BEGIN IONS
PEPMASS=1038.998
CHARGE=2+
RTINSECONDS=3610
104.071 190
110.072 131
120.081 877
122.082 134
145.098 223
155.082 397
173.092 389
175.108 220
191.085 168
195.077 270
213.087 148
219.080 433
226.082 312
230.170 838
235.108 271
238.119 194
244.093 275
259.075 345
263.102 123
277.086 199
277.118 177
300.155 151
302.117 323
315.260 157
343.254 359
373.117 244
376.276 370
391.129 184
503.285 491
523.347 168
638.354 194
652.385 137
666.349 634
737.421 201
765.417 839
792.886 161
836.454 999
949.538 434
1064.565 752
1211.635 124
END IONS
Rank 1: [TMT6plex]-LC[Carbamidomethyl]YVALDFEQEM[Oxidation]ATAA [very strong]
Chemical formula: C88[13C]4H142N19[15N]O30S2 | Theoretical neutral mass: 2075.9747 Da | Intensity explained: 74% | Backbone bonds with an ion: 8 of 15 | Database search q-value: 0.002 | Specificity: one end was not made by the enzyme | Residues the ladder does not order: E9-A16
Annotation:
m/z 120.081: imm F
m/z 145.098: int(AT-CO)
m/z 155.082: int(AT-H2O)
m/z 173.092: int(AT)
m/z 191.085: int(M[Oxidation]A-CO)
m/z 219.080: int(M[Oxidation]A)
m/z 230.170: whole tag
m/z 235.108: int(DF-CO)
m/z 259.075: int(EM[Oxidation]-H2O)
m/z 263.102: int(DF)
m/z 277.086: int(EM[Oxidation])
m/z 277.118: int(FE)
m/z 300.155: int(ALD)
m/z 315.260: a1
m/z 343.254: b1
m/z 503.285: b2
m/z 638.354: a3
m/z 666.349: b3
m/z 737.421: a4
m/z 765.417: b4
m/z 836.454: b5
m/z 949.538: b6
m/z 1064.565: b7
m/z 1211.635: b8

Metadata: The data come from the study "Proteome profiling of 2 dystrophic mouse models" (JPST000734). Sample origin: Mus musculus. Cleavage enzyme: trypsin. For these measurements the instrument was Q Exactive and fragmentation was done by HCD.